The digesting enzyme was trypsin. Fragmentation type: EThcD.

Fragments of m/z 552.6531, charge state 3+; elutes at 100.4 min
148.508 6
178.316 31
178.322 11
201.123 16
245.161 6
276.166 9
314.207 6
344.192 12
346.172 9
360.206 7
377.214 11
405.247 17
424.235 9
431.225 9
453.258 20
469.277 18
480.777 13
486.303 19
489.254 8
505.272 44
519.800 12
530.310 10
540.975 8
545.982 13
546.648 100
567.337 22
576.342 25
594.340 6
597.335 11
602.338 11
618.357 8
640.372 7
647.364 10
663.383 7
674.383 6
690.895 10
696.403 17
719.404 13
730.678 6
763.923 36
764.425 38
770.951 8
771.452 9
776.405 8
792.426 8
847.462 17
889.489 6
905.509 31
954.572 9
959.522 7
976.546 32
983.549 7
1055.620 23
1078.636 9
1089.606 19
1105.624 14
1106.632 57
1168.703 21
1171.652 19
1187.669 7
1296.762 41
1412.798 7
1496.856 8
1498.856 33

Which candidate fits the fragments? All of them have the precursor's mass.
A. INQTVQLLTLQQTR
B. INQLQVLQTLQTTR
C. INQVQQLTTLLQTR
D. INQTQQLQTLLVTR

B: INQLQVLQTLQTTR. Count of matched b, y, c and z ions: 5 for A, 27 for B, 5 for C and 7 for D.

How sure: 0.99
Peak annotations: p-H2O^3+ = 546.648; y_4 = 505.272; c_11 = 1296.762; z_13^2+ 13C = 764.425; z_13^2+ = 763.923; c_13 = 1498.856; c_9 = 1055.620; c_10 = 1168.703; z_10 = 1171.652; c_4 = 486.303; b_4 = 469.277; b_6 = 696.403; y_7 = 847.462; y_6 = 719.404; y_8^2+ = 480.777; y_3 = 377.214; b_5 = 597.335; z_5 = 602.338; y_9^2+ = 530.310; y_2 = 276.166; y_7^2+ = 424.235; c_8 = 954.572; y_5 = 618.357; z_4 = 489.254; z_12 = 1412.798; y_10 = 1187.669; y_6^2+ = 360.206; c_2 = 245.161; y_10^2+ = 594.340